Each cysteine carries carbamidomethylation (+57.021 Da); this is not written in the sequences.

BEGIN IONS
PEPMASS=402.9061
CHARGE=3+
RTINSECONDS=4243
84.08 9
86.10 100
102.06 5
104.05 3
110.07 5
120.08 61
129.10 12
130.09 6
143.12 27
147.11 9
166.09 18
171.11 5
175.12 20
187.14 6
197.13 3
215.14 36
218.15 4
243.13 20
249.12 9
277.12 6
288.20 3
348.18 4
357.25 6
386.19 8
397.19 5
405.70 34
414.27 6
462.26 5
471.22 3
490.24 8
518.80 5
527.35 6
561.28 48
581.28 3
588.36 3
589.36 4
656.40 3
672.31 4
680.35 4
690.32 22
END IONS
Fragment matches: imm(K-NH3) at 84.08, imm(L/I) at 86.10, imm(H) at 110.07, y1-H2O at 129.10, y1-NH3 at 130.09, a2 at 143.12, y1 at 147.11, b2 at 171.11, y3 at 357.25, y8++ at 462.26, y9++ at 518.80
Peptide call: GLLGCHIVPIK
How sure: 90%
PTMs: only the fixed ones
Error: +0.8 ppm
Intensity explained: 35%
Cleavages seen: 4 of 10
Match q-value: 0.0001
Protein match: 26S proteasome non-ATPase regulatory subunit 9 (NEMVEDRAFT_v1g183435, A7RYI6)
Measured neutral mass: 1205.696 Da
Order not shown by the fragments: G1-L2, G4-V8, P9-I10

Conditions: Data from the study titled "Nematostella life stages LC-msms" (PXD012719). Species of origin: Nematostella vectensis. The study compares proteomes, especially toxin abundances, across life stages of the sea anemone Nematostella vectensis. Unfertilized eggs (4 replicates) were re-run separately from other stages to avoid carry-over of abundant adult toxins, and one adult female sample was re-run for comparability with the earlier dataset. Enzyme: trypsin. Instrument: Q Exactive, HCD.